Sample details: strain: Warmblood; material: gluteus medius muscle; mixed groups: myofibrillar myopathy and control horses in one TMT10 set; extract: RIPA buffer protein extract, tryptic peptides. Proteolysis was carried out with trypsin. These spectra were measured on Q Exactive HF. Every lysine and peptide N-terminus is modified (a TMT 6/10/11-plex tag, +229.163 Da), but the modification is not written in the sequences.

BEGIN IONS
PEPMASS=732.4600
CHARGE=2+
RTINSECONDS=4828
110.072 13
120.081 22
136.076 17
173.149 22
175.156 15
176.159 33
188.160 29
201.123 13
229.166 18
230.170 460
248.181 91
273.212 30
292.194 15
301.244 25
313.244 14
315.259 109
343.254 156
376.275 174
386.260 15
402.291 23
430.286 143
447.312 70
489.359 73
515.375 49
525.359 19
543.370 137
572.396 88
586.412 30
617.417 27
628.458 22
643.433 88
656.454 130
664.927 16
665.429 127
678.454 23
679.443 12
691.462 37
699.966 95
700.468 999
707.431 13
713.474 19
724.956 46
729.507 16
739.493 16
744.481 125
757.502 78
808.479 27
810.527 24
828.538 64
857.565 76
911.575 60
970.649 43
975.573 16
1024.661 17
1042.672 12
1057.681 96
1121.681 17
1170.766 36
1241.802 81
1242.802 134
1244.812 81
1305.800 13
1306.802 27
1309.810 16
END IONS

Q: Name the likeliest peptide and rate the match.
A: LSLLTAM(ox)LK, probability 0.99

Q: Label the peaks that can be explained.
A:
- 700.468: p-CH4SO^2
- 230.170: tag ion
- 376.275: y1
- 343.254: b1
- 430.286: b2
- 543.370: b3
- 656.454: b4
- 744.481: y5-CH4SO
- 315.259: a1
- 1057.681: y8-CH4SO
- 643.433: y4-CH4SO
- 572.396: y3-CH4SO
- 757.502: b5
- 857.565: y6-CH4SO
- 489.359: y2
- 828.538: b6
- 911.575: b7-CH4SO
- 515.375: a3
- 970.649: y7-CH4SO
- 808.479: y5
- 810.527: b6-H2O
- 402.291: a2
- 628.458: a4
- 525.359: b3-H2O
- 1024.661: b8-CH4SO
- 1121.681: y8
- 739.493: b5-H2O
- 975.573: b7
- 729.507: a5
- 707.431: y4

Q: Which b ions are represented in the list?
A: b1, b2, b3, b4, b5, b6 and b7.

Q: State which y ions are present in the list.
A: y1, y2, y4, y5 and y8.

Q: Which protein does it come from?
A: Muscular LMNA interacting protein (MLIP, F7DV91), residues 403 to 411.

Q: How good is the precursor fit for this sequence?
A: Calc. m/z 732.4672, error -9.8 ppm.